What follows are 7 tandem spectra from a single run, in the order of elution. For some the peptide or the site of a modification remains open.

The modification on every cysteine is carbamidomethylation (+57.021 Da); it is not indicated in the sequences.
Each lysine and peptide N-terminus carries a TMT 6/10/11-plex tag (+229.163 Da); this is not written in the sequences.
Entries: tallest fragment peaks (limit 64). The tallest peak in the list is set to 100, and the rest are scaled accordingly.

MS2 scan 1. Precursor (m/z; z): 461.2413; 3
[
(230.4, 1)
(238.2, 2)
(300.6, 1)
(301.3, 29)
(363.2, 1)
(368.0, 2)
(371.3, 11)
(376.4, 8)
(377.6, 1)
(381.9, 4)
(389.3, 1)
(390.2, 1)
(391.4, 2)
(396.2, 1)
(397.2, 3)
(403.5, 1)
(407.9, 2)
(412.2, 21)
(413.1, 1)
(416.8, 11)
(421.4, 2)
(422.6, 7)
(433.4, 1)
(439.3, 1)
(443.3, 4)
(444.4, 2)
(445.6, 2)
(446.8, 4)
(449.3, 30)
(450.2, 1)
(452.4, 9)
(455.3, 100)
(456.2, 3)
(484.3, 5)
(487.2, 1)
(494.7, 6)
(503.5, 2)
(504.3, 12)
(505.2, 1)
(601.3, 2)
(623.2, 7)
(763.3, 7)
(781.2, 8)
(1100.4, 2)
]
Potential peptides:
1. S[Phospho]PEGTPQK (prob. 0.90)
2. SPEGT[Phospho]PQK (prob. 0.05)
Localization is not certain.
Elemental formula: C51[13C]8H99N12[15N]2O21P
Matched intensity: 62%
Source protein: Zinc finger C3HC-type protein 1 (ZC3HC1, Q86WB0)
Position in protein: 24-31
Ion assignments for the first candidate:
* 301.3 = y3++
* 371.3 = y5-H2O++
* 376.4 = y1+
* 377.6 = y1+ isotope
* 397.2 = b1+
* 455.3 = precursor-H2O+++
* 484.3 = y7-H2O++
* 494.7 = b7-H2O++
* 504.3 = y2+
* 505.2 = y2+ isotope
* 601.3 = y3+
* 623.2 = b3+
* 763.3 = b5-H2O+
* 781.2 = b5+

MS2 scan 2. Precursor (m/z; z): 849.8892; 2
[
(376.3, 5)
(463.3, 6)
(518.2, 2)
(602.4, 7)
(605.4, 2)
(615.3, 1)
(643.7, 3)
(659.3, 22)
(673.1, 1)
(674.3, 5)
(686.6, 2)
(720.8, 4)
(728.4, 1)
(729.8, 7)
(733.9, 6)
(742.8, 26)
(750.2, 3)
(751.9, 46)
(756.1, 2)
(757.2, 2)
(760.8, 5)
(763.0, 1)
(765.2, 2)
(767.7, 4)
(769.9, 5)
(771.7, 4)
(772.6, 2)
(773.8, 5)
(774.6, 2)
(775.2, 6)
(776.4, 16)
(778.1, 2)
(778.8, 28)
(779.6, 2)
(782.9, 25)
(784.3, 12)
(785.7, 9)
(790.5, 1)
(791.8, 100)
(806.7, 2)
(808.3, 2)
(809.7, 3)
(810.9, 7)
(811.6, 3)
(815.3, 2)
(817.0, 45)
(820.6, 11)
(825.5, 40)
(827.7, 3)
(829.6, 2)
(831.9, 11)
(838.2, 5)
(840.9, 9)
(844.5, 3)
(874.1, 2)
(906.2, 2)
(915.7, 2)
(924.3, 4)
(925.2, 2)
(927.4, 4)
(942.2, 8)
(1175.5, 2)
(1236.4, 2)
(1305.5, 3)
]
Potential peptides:
1. NSSSS[Phospho]TS[Phospho]PVSK (prob. 0.70)
2. NSSS[Phospho]STS[Phospho]PVSK (prob. 0.10)
Localization is not certain.
Ion assignments for the first candidate:
* 376.3 = y1+
* 463.3 = y2+
* 659.3 = y4+
* 674.3 = b5-H3PO4+
* 728.4 = y5-H3PO4+
* 775.2 = b6-H3PO4+
* 829.6 = y6-H3PO4+
* 840.9 = precursor-H2O++
* 927.4 = y6+
* 942.2 = b7-H3PO4+
* 1236.4 = b9+
* 1305.5 = b10-H2O+

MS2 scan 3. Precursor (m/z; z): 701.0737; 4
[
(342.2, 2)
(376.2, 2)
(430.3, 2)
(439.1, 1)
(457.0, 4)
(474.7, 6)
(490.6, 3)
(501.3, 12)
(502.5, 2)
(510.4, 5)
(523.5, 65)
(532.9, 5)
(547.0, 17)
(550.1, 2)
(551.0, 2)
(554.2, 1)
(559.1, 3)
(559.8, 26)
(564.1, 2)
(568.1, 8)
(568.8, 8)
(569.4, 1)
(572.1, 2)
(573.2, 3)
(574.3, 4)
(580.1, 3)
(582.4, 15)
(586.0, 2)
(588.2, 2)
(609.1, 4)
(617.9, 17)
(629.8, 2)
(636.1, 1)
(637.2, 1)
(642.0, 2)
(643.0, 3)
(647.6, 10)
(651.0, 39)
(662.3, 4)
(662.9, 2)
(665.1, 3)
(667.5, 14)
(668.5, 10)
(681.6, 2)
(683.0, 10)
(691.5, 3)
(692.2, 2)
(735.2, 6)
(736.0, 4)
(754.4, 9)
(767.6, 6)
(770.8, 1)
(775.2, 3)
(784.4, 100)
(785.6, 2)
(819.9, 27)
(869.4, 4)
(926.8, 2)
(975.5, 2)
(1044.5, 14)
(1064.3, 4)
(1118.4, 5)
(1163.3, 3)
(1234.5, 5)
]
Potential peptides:
1. AEAPSS[Phospho]PDVAPAGKEDS[Phospho]PSASGR (prob. 0.60)
2. AEAPS[Phospho]SPDVAPAGKEDS[Phospho]PSASGR (prob. 0.20)
3. AEAPSS[Phospho]PDVAPAGKEDSPSAS[Phospho]GR (prob. 0.05)
4. AEAPSS[Phospho]PDVAPAGKEDSPS[Phospho]ASGR (prob. 0.05)
Localization is not certain.
Source protein: PHD and RING finger domain-containing protein 1 (PHRF1, Q9P1Y6)
Position in protein: 1355-1377
Ion assignments for the first candidate:
* 501.3 = b3+
* 502.5 = b3+ isotope
* 523.5 = y13+++
* 547.0 = y14+++
* 568.8 = b10-H3PO4++
* 574.3 = y6+
* 582.4 = b9++
* 651.0 = y17+++
* 667.5 = b5-H2O+
* 754.4 = b6-H3PO4+
* 784.4 = y13++
* 819.9 = y14++
* 869.4 = y15++
* 1064.3 = b8+
* 1234.5 = b10+

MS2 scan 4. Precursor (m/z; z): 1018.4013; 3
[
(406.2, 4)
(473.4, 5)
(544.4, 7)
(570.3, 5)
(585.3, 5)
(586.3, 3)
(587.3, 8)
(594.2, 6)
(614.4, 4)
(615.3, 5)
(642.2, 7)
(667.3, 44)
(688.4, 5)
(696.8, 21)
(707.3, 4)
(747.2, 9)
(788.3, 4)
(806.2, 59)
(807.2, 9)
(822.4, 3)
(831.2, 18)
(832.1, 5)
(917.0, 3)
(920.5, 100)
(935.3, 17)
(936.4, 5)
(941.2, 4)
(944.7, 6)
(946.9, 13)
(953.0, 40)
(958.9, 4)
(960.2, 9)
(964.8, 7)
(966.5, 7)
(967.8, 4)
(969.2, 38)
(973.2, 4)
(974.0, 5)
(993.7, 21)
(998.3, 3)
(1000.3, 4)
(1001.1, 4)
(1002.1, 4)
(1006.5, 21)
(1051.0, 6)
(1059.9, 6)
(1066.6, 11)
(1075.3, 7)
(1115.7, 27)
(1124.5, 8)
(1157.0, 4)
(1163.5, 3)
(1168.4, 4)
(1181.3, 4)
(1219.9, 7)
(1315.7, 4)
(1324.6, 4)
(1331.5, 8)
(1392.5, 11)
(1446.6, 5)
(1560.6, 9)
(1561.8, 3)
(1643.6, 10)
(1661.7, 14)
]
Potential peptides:
1. QNST[Phospho]PESDYDNTPNDMEPDGMGSSR (prob. 0.60)
2. QNS[Phospho]TPESDYDNTPNDMEPDGMGSSR (prob. 0.30)
3. QNSTPES[Phospho]DYDNTPNDMEPDGMGSSR (prob. 0.05)
Localization is not certain.
Source protein: ARF GTPase-activating protein GIT2 (GIT2, Q14161)
Position in protein: 584-608
Ion assignments for the first candidate:
* 406.2 = y4+
* 594.2 = y6+
* 642.2 = b4-H3PO4+
* 696.8 = y13++
* 747.2 = y14++
* 788.3 = y8-H2O+
* 806.2 = y8+
* 807.2 = y8+ isotope
* 822.4 = b12-H2O++
* 831.2 = b13-H3PO4++ or b12++
* 935.3 = y9+
* 936.4 = y9+ isotope
* 966.5 = b6+
* 1051.0 = b16-H2O++
* 1059.9 = b16++
* 1066.6 = y10+
* 1115.7 = b17-H2O++
* 1163.5 = y11-H2O+
* 1168.4 = b8+
* 1315.7 = b21-H2O++
* 1324.6 = b21++
* 1331.5 = b9+
* 1392.5 = y13+
* 1446.6 = b10+
* 1560.6 = b11+
* 1561.8 = b11+ isotope
* 1643.6 = b12-H2O+
* 1661.7 = b12+

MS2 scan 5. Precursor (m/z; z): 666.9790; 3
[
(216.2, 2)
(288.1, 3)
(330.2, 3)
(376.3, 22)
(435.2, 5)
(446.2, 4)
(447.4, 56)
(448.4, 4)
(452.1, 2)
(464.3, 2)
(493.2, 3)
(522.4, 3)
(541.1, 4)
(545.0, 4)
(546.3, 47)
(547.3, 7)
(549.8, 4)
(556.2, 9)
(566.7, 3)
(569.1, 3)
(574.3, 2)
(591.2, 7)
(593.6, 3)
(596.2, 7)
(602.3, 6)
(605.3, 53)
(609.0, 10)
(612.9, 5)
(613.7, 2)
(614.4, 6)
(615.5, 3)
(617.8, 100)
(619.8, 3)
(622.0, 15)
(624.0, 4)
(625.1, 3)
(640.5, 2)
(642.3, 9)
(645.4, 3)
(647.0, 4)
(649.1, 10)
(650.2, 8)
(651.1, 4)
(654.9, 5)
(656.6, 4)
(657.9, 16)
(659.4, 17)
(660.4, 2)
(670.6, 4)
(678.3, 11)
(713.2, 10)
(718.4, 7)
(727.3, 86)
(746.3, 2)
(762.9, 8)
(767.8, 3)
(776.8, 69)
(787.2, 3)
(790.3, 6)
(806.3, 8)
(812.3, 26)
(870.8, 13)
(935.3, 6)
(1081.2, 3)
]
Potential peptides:
1. DHSDS[Phospho]DDQMLVAK (prob. 0.70)
2. DHS[Phospho]DSDDQMLVAK (prob. 0.30)
Localization is not certain.
Source protein: G patch domain-containing protein 2 (GPATCH2, Q9NW75)
Position in protein: 113-125
Ion assignments for the first candidate:
* 376.3 = y1+
* 447.4 = y2+
* 448.4 = y2+ isotope
* 464.3 = b2-H2O+
* 546.3 = y3+
* 547.3 = y3+ isotope
* 556.2 = b8-H3PO4++
* 605.3 = b8++
* 622.0 = b9-H3PO4++
* 659.4 = y4+
* 660.4 = y4+ isotope
* 678.3 = b10-H3PO4++
* 727.3 = b10++
* 776.8 = b11++
* 812.3 = b12++

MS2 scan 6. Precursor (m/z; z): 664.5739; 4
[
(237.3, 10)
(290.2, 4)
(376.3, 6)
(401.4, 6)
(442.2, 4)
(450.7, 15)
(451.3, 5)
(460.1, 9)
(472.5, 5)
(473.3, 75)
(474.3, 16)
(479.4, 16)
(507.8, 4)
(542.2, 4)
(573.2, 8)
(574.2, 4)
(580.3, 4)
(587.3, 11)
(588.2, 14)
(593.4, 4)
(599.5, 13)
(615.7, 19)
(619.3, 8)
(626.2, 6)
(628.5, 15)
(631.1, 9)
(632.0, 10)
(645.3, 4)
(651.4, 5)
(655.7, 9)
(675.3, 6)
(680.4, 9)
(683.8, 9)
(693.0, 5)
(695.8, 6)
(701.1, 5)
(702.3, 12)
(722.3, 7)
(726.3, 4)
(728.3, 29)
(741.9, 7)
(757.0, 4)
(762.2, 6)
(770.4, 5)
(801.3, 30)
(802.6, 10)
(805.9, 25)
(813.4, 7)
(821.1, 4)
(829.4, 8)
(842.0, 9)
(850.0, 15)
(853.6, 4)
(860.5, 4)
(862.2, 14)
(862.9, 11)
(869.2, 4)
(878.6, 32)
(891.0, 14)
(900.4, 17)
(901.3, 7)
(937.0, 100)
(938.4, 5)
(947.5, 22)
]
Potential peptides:
1. EDVEVVGGS[Phospho]DGEGAIGLSSDPK (prob. 0.99)
Elemental formula: C103[13C]8H182N25[15N]2O45P
Matched intensity: 49%
Source protein: Anaphase-promoting complex subunit CDC26 (CDC26, Q8NHZ8)
Position in protein: 34-55
Ion assignments:
* 237.3 = y2++
* 376.3 = y1+
* 450.7 = b6++
* 473.3 = y2+
* 573.2 = b3+
* 587.3 = y10++
* 588.2 = y3+
* 675.3 = y4+
* 680.4 = y12++
* 702.3 = b4+
* 741.9 = b12++
* 757.0 = b14-H3PO4++
* 770.4 = b13++
* 801.3 = b5+
* 805.9 = b14++
* 813.4 = b15-H3PO4++
* 829.4 = y16-H3PO4++
* 842.0 = b16-H3PO4++
* 850.0 = y15++
* 862.2 = b15++
* 878.6 = y16++
* 891.0 = b16++
* 900.4 = b6+
* 901.3 = b6+ isotope
* 938.4 = b17-H2O++
* 947.5 = b17++

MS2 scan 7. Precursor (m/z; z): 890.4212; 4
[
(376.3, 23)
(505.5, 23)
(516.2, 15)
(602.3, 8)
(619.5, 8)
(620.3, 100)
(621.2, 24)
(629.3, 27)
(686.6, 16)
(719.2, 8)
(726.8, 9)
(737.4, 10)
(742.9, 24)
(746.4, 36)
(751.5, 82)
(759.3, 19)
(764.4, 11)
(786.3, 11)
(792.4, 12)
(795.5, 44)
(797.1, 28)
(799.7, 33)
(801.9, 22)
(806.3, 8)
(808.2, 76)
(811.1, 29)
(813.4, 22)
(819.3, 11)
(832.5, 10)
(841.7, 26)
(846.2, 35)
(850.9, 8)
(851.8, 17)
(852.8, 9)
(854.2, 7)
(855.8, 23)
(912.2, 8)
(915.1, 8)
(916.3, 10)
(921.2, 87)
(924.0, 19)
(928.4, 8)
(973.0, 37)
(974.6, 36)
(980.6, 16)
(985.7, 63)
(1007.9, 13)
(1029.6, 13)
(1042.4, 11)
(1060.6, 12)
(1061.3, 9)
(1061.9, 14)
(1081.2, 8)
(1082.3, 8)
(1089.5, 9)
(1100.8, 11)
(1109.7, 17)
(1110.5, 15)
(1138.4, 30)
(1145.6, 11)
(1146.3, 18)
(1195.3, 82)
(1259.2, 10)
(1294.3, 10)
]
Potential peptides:
1. SQALGNQNSENEILLEGDDDTLS[Phospho]SVDEK (prob. 0.65)
2. SQALGNQNSENEILLEGDDDTLSS[Phospho]VDEK (prob. 0.20)
3. SQALGNQNSENEILLEGDDDT[Phospho]LSSVDEK (prob. 0.15)
Localization is not certain.
Source protein: Lipopolysaccharide-responsive and beige-like anchor protein (LRBA, P50851)
Position in protein: 2042-2069
Ion assignments for the first candidate:
* 376.3 = y1+
* 516.2 = b3+
* 602.3 = y3-H2O+
* 620.3 = y3+
* 621.2 = y3+ isotope
* 629.3 = b4+
* 719.2 = y4+
* 746.4 = y12-H3PO4++
* 751.5 = b12++
* 795.5 = y12++
* 806.3 = y5+
* 850.9 = y13-H2O++
* 912.2 = b15-H2O++
* 916.3 = y14++
* 921.2 = b15++
* 924.0 = y15-H3PO4++
* 928.4 = b7+
* 973.0 = y15++
* 980.6 = y16-H3PO4++
* 985.7 = b16++
* 1029.6 = y16++
* 1042.4 = b8+
* 1089.5 = y8-H3PO4+
* 1259.2 = y20++

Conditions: Taxonomy: Homo sapiens. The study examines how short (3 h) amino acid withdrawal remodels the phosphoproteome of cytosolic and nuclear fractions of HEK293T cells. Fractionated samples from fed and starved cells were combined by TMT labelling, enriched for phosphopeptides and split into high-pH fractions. Experimental condition: strain: HEK293T; material: cells; extract: phosphopeptide enrichment (Fe-NTA); fraction: 2. The digesting enzyme was trypsin. Setup: Orbitrap Fusion Lumos, CID. Fragment tolerance: 0.5 m/z.